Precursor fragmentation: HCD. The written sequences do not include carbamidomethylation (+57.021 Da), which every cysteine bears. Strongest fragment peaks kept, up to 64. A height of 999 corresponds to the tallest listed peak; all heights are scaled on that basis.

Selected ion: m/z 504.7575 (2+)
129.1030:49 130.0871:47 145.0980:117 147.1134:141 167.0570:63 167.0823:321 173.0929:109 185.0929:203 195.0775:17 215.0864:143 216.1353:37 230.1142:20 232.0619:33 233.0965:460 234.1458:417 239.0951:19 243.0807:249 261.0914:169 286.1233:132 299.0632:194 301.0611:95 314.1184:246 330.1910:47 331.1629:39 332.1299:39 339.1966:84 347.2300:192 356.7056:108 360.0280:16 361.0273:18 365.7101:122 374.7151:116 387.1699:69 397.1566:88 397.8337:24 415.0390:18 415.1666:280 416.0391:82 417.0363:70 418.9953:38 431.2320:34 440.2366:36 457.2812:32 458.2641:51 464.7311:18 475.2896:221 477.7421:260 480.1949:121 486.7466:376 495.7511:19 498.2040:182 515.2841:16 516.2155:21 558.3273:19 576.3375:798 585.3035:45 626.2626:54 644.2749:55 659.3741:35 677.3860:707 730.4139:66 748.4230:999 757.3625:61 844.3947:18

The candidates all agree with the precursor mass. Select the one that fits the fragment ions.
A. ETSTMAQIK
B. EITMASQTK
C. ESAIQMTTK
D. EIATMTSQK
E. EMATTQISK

Answer: E, EMATTQISK. Matched fragment ions of the b and y series: 2 for A, 2 for B, 2 for C, 2 for D and 12 for E.

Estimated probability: 99%
Peak identities:
147.11 → y1+
234.15 → y2+
347.23 → y3+
475.29 → y4+
576.34 → y5+
677.39 → y6+
339.20 → y6++
748.42 → y7+
374.72 → y7++
440.24 → y8++
261.09 → b2+
332.13 → b3+
129.10 → y1-H2O+
130.09 → y1-NH3+
216.14 → y2-H2O+
457.28 → y4-H2O+
458.26 → y4-NH3+
558.33 → y5-H2O+
659.37 → y6-H2O+
330.19 → y6-H2O++
730.41 → y7-H2O+
365.71 → y7-H2O++
431.23 → y8-H2O++
243.08 → b2-H2O+
314.12 → b3-H2O+
415.17 → b4-H2O+
516.22 → b5-H2O+
644.27 → b6-H2O+
757.36 → b7-H2O+
844.39 → b8-H2O+
233.10 → a2+
495.75 → precursor-H2O++
145.10 → internal AT-CO
173.09 → internal AT
230.11 → internal TQ
331.16 → internal TTQ